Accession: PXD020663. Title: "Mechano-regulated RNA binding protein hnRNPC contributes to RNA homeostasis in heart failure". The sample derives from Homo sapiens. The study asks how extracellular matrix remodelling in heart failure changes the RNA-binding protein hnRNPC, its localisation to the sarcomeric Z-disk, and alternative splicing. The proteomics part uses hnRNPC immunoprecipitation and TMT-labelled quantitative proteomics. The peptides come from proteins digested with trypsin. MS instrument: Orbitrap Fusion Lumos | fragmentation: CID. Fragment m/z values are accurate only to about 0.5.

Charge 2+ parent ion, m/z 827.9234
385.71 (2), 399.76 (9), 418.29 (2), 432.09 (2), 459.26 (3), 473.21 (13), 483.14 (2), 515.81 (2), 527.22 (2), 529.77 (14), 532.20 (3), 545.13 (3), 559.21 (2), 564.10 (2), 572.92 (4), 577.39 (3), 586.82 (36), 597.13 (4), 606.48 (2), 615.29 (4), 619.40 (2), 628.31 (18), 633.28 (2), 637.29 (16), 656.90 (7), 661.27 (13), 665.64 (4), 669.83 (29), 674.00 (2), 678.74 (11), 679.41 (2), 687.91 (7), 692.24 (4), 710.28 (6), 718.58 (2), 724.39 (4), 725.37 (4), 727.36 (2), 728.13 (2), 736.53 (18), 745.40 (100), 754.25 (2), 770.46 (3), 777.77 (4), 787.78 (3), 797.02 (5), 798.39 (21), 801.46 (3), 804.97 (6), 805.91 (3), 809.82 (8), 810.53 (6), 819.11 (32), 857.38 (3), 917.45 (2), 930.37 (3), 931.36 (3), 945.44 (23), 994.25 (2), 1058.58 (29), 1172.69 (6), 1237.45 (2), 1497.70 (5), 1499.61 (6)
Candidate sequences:
  (tmtpro)-LNEHFLNTTDF - confident
Modified residues: a TMTpro tag on the N-terminus; Chemical formula: C69[13C]7H112N16[15N]2O23; Monoisotopic mass: 1653.8323 Da; Precursor mass error: -0.0 ppm; Matched intensity: 68%; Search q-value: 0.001; Species: Homo sapiens; Residues the ladder does not order: T9-D10
Labelled peaks:
* 418.29 = b1
* 473.21 = b5²⁺
* 483.14 = y4
* 529.77 = b6²⁺
* 532.20 = b2
* 586.82 = b7²⁺
* 597.13 = y5
* 619.40 = y10²⁺
* 628.31 = b8-H2O²⁺
* 637.29 = b8²⁺
* 661.27 = b3
* 692.24 = y6-H2O
* 710.28 = y6
* 736.53 = b10-H2O²⁺
* 745.40 = b10²⁺
* 770.46 = a4
* 798.39 = b4
* 819.11 = precursor-H2O²⁺
* 857.38 = y7
* 917.45 = a5
* 945.44 = b5
* 1058.58 = b6
* 1172.69 = b7
* 1237.45 = y10